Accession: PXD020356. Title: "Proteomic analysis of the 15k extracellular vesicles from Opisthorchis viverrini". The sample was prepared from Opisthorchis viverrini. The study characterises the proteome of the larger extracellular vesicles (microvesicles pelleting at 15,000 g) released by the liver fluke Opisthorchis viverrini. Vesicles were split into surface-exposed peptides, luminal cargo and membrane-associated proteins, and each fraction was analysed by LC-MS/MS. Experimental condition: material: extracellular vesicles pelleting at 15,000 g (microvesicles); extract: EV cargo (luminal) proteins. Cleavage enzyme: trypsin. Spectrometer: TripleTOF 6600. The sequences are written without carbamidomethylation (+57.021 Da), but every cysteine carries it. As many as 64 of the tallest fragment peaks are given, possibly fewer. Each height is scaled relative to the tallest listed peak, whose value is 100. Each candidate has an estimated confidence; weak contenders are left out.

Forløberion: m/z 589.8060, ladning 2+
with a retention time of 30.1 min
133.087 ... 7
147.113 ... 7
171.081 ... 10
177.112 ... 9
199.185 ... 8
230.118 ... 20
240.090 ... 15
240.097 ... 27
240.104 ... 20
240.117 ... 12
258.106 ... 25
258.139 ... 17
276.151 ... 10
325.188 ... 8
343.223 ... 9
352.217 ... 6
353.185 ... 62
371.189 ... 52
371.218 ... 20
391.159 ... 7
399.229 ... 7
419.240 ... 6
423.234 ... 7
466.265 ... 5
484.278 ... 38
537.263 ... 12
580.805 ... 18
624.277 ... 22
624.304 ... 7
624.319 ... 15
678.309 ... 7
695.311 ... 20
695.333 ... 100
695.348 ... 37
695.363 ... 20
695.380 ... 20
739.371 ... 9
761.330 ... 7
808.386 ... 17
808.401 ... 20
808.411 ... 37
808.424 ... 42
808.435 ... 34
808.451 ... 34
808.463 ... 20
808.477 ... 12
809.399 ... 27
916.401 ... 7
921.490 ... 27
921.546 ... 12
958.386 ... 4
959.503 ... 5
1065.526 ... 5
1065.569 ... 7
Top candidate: [+42.0106]-AGSLIASNFEK
P(correct): 99%
Modifications: acetylation on the N-terminus; Calculated mass: 1177.5979 Da; Precursor error: -0.4 ppm; Protein's organism: Opisthorchis viverrini; Order taken from the database: G2-S3, N8-F9
Peak annotations:
| m/z | ion |
|---|---|
| 147.113 | y1 +K |
| 276.151 | y2 +E |
| 537.263 | y4 +NF |
| 624.304 | y5 +S |
| 695.333 | y6 +A |
| 808.424 | y7 +I |
| 921.490 | y8 +L |
| 1065.569 | y10 +GS |
| 258.106 | b3 +[+42.0106]-AGS |
| 371.189 | b4 +L |
| 484.278 | b5 +I |
| 678.309 | y6-NH3 |
| 240.097 | b3-H2O |
| 353.185 | b4-H2O |
| 466.265 | b5-H2O |
| 739.371 | b8-NH3 |
| 580.805 | parent-H2O++ |
| 391.159 | NFE internal |